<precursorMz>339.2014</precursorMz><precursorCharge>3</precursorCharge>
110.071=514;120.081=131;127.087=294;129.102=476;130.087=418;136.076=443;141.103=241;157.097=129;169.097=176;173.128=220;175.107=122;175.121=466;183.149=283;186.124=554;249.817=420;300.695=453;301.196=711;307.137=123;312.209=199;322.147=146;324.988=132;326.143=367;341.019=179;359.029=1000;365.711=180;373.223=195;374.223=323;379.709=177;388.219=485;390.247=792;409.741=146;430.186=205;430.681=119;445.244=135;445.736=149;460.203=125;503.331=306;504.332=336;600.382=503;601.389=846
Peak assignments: 390.247 [y3], 186.124 [a2], 600.382 [y5], 175.121 [y1], 300.695 [y5^2+], 503.331 [y4], 373.223 [y3-17]
Best hit: NVTTPISKR 99%
Mods: none; Cleavages seen: 4 of 8; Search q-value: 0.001; Residues whose order the peaks leave open: N1-T4, S7-K8

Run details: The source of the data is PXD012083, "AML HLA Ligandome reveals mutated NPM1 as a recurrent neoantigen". The material is from Homo sapiens. Sample conditions: clinical group: acute myeloid leukemia; extract: HLA-bound peptides (immunoprecipitation). Peptides analyzed as is, no protease digest. The spectra were recorded with HCD fragmentation.